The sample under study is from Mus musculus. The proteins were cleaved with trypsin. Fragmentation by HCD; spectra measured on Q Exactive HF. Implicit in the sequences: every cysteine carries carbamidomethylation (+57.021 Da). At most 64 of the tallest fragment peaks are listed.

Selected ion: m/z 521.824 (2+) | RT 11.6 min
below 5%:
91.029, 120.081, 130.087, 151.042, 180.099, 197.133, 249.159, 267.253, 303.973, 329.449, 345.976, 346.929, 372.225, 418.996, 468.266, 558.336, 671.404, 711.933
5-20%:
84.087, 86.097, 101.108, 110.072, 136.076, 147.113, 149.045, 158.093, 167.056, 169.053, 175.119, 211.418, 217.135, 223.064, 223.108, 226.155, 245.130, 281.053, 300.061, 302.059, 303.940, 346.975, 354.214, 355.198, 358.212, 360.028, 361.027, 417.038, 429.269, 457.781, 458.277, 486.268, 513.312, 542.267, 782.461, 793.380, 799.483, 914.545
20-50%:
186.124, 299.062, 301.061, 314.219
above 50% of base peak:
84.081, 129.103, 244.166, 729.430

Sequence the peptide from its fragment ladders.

The neutral mass of the precursor (m/z 521.824, 2+) is 1041.633 Da.

We read the y series from the C-terminus, starting from water plus a proton (19.018):
y1 147.113: +128.095 = K
y2 244.166: +97.053 = P
y3 372.225: +128.059 = Q
y(n) 729.430: +357.205 = unidentified residues
y(n) 914.545: +185.115 = perhaps G + K (order unknown)
Last y ion to MH+: 128.10 = K

b ladder as read from the N-terminus, with a proton (1.007) as the base:
b2 186.124: +185.117 = perhaps G + K (order unknown)
b3 314.219: +128.095 = K
b5 558.336: +244.117 = perhaps F + P, or L/I + M (order unknown)
b7 799.483: +241.147 = perhaps L/I + Q (order unknown)
Last b -> MH+ - H2O (whole peptide): 225.15 = perhaps K + P (order unknown)

Given the precursor mass, the b ion at 186.124 and the y ion at 914.545 break bonds that are 57.02 apart: G
Given the precursor mass, the b ion at 558.336 and the y ion at 372.225 break bonds that are 113.09 apart: L/I

The steps fix KGK<244.117>LQPK, where a mass stands for residues that they leave open. Each L may be isoleucine.

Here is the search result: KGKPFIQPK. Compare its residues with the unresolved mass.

PF weighs 244.121, for the gap of 244.117.
Total: 1041.634 Da calculated, 1041.633 Da from the precursor.

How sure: high
Marked peaks: 84.08 imm K-NH3 | 86.10 imm L/I | 101.11 a1 | 120.08 imm F | 129.10 y1-H2O | 130.09 y1-NH3 | 147.11 y1 | 186.12 b2 | 197.13 b4-H2O^2 | 226.16 y2-H2O | 244.17 y2 | 314.22 b3 | 354.21 y3-H2O | 355.20 y3-NH3 | 358.21 internal PFI | 372.23 y3 | 429.27 y7^2 | 457.78 y8^2 | 486.27 internal PFIQ | 513.31 precursor-NH3^2 | 558.34 b5 | 729.43 y6 | 782.46 b7-NH3 | 799.48 b7 | 914.55 y8